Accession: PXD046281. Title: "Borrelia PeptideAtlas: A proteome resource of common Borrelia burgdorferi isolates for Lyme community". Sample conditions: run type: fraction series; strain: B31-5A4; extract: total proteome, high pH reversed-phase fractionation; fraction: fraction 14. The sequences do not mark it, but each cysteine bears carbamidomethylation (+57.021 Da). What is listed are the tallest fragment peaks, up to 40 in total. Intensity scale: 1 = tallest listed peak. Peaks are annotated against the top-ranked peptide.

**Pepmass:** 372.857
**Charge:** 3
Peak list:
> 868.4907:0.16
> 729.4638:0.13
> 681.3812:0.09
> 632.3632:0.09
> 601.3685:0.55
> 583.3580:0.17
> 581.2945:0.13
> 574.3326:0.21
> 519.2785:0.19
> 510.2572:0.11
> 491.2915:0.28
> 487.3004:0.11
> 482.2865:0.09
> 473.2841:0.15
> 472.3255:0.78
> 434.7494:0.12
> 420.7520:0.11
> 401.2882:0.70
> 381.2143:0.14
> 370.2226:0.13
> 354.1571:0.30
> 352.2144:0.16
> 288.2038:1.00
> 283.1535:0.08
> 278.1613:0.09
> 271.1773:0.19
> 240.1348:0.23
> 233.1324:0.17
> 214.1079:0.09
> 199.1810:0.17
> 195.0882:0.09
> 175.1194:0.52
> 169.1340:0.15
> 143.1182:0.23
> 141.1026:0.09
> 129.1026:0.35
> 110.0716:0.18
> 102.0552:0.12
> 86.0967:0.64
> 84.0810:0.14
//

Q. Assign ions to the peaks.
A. y1 +R at 175.12 | y2 +L at 288.20 | y3 +L at 401.29 | y4 +A at 472.33 | y5 +E at 601.37 | y2-NH3 at 271.18 | y5-H2O at 583.36 | L/I immonium at 86.10 | E immonium at 102.06

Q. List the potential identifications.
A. (+42.01)-NSSANEALLR
Confidence: fairly high

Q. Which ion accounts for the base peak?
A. m/z: 288.2038 | Ion: y2 | Description: the last 2 residues (LR), charge 1+